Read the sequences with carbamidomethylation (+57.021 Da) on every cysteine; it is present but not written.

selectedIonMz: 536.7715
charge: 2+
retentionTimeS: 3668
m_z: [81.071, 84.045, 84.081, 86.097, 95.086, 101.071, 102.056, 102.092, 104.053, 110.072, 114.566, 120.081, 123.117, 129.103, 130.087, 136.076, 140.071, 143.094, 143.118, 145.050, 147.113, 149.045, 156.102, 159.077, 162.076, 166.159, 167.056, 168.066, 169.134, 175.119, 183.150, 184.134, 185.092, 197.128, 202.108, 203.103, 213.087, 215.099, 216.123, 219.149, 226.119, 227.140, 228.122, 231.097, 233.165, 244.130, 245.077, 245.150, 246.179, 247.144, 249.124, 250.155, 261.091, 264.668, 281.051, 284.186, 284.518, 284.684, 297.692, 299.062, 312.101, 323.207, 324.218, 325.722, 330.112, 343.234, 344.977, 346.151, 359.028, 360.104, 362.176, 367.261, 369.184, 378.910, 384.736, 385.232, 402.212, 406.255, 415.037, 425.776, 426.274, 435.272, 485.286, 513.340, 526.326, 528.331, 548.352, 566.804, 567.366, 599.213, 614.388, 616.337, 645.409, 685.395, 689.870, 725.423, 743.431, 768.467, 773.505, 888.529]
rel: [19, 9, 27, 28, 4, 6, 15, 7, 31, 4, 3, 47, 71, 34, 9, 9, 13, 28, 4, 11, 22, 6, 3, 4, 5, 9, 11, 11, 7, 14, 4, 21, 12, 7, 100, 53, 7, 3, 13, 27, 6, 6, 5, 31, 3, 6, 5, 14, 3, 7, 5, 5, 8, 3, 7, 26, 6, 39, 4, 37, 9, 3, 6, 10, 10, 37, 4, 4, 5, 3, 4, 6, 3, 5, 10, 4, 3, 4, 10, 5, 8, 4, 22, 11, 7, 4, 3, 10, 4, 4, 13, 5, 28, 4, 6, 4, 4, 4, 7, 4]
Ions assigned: 147.11 y1 +K, 246.18 y2 +V, 343.23 y3 +P, 513.34 y5 +GL, 614.39 y6 +T, 743.43 y7 +E, 330.11 b3 +(-17.03)-QSM, 129.10 y1-H2O, 130.09 y1-NH3, 725.42 y7-H2O, 312.10 b3-H2O, 599.21 b6-H2O, 84.05 a1, 84.08 immonium K-NH3, 86.10 immonium L/I, 101.07 immonium Q, 102.06 immonium E, 104.05 immonium M
What it could be:
1. (-17.03)-QSMETGLPVK (firm, 99%)
Modifications: cyclisation to pyroglutamate on the N-terminus; Elemental formula: C46H77N11O16S; Error: +1.3 ppm; Share of listed intensity explained: 22%; From protein: Inositol 2-dehydrogenase (Esi_0022_0162, D8LIK6); Taxon: Ectocarpus siliculosus; Precursor neutral mass: 1071.528 Da; Stretches of unproven order: Q1-M3, G6-L7
Likely co-fragmented peptide: TEFVDEDKPLFIR (3+, m/z 536.95): 175.12 y1, 231.10 b2, 435.27 y3, 548.35 y4, 645.41 y5, 773.51 y6, 888.53 y7

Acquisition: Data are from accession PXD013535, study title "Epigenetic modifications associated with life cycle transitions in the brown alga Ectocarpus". The biological material was derived from Ectocarpus siliculosus. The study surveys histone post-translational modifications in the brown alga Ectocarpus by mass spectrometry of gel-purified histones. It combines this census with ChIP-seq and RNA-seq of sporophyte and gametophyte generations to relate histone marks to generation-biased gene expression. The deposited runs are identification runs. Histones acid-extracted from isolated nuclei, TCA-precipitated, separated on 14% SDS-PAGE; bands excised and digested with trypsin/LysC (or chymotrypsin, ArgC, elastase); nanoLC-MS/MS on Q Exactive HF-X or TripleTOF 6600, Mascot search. Conditions of this sample: strain: Ec32; material: histones from isolated nuclei; extract: acid-extracted histones, SDS-PAGE gel band, protease digest. The sample was digested using trypsin. Mass spectrometer Q Exactive HF-X, fragmentation HCD.